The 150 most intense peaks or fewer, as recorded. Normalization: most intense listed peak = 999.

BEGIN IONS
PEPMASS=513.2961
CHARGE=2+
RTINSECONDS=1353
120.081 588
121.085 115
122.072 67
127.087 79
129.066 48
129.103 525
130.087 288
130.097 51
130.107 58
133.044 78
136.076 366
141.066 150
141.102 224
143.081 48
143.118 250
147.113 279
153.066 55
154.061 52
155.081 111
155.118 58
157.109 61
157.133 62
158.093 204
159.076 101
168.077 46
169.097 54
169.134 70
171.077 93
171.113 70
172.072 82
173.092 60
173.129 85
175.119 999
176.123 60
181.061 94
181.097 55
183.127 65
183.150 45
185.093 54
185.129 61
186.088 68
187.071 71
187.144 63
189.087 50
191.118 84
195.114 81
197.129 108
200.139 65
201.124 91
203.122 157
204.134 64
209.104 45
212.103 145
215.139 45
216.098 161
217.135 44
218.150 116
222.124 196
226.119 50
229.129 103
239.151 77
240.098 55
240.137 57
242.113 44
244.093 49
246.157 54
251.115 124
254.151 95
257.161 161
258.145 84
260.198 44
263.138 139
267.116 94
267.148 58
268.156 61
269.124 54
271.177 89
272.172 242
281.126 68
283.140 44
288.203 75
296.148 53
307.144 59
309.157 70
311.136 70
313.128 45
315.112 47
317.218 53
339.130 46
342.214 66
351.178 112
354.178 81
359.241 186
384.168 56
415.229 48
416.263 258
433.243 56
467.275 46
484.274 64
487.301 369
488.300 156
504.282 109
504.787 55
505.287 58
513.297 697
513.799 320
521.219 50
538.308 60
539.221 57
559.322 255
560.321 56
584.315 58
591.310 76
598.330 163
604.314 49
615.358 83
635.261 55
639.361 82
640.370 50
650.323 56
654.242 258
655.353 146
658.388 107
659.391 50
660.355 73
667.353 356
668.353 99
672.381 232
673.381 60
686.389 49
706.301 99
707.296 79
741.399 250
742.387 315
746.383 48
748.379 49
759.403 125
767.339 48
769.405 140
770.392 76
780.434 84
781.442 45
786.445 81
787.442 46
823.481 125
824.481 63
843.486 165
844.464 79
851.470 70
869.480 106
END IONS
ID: GPQIRDLAR - 0.90
Molecular formula: C43H76N16O13 | Backbone bonds with an ion: 5 of 8 | Measured neutral mass: 1024.578 Da | Residues the ladder does not order: G1-P2, I4-D6
Explained peaks: 127.087 (a2) | 155.081 (b2) | 157.109 (y1-H2O) | 158.093 (y1-NH3) | 175.119 (y1) | 176.123 (y1 iso1) | 229.129 (y2-NH3) | 246.157 (y2) | 268.156 (b5-NH3(2+)) | 283.140 (b3) | 342.214 (y3-NH3) | 359.241 (y3) | 513.297 (p(2+)) | 513.799 (p(2+) iso1) | 639.361 (a6) | 640.370 (a6 iso1) | 650.323 (b6-NH3) | 667.353 (b6) | 668.353 (b6 iso1) | 780.434 (b7) | 781.442 (b7 iso1) | 823.481 (a8) | 824.481 (a8 iso1) | 851.470 (b8)

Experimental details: Species listed for the study: Candida albicans and Proteus mirabilis HI4320. Sample details: strain: HI4320; medium: KBM cell culture medium; treatment: none (unconditioned medium); time: 5 h. Digest: trypsin. Source instrument: Q Exactive HF.